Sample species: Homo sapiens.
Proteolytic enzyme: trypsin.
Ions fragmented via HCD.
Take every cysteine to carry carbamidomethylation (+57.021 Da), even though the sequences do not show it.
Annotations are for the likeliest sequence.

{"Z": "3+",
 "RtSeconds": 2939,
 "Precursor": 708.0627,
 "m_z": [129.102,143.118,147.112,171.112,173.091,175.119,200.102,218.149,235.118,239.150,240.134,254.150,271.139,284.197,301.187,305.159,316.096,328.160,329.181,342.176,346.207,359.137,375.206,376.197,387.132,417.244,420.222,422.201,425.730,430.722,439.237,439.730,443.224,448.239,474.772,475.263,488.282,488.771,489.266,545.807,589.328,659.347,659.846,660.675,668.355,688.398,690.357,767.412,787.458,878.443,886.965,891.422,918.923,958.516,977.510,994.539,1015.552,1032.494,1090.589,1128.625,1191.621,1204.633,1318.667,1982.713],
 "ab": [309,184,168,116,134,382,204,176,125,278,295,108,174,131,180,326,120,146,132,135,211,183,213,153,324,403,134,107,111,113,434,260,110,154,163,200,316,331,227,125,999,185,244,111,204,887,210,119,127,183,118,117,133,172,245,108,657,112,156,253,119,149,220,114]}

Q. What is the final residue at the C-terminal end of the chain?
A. That is lysine (K).

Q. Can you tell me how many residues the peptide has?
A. Residues: 20.

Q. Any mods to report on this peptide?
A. None.

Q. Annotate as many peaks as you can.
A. 147.112 [y1 +K] | 218.149 [y2 +A] | 346.207 [y3 +Q] | 417.244 [y4 +A] | 488.282 [y5 +A] | 589.328 [y6 +T] | 688.398 [y7 +V] | 787.458 [y8 +V] | 958.516 [y10 +GN] | 1015.552 [y11 +G] | 1128.625 [y12 +I] | 420.222 [b3 +QKY] | 767.412 [b6 +PHL] | 448.239 [b7 2+ +Q] | 994.539 [b8 +V] | 668.355 [b12 2+] | 129.102 [y1-H2O] | 329.181 [y3-NH3] | 239.150 [b2-H2O] | 240.134 [b2-NH3] | 375.206 [b6-H2O 2+] | 878.443 [b7-NH3] | 439.237 [b7-H2O 2+] | 439.730 [b7-NH3 2+] | 977.510 [b8-NH3] | 488.771 [b8-H2O 2+] | 489.266 [b8-NH3 2+] | 1090.589 [b9-NH3] | 545.807 [b9-NH3 2+] | 1204.633 [b11-NH3] | 1318.667 [b12-NH3] | 659.347 [b12-H2O 2+] | 659.846 [b12-NH3 2+] | 143.118 [internal-IG-CO] | 171.112 [internal-IG] | 173.091 [internal-TA] | 200.102 [internal-AQ] | 235.118 [internal-PH] | 271.139 [internal-GNV] | 328.160 [internal-GGNV] | 342.176 [internal-IGGN]

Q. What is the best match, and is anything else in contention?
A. QKYPHLQVIGGNVVTAAQAK (confident)

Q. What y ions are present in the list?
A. y1, y2, y3, y4, y5, y6, y7, y8, y10, y11 and y12.

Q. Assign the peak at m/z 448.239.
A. Ion b7 2+ is the peak at m/z 448.239: the first 7 residues (QKYPHLQ), charge 2+.

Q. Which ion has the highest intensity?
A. The annotation at m/z 589.328 is y6, which stands for the last 6 residues (TAAQAK), charge 1+.

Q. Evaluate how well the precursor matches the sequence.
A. The error is -1.5 ppm relative to the theoretical m/z of 708.0638.